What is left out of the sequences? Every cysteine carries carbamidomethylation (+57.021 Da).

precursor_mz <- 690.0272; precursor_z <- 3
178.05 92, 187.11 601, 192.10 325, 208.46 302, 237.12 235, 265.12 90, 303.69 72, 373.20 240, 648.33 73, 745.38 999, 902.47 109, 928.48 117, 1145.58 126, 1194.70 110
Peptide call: YTPTLTFVADTIPEESKR
Probability: 60%
Alternative assignments: other, 40%
Neutral mass: 2067.060 Da
Assigned peaks: 237.12 (a2), 265.12 (b2), 373.20 (y6 2+), 648.33 (y5), 745.38 (y6), 902.47 (y16 2+), 1145.58 (y10)

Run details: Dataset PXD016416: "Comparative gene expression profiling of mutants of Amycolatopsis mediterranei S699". The sample material stems from Amycolatopsis mediterranei S699. The sample: material: cells. The enzyme used for digestion was trypsin. Spectra from Q Exactive.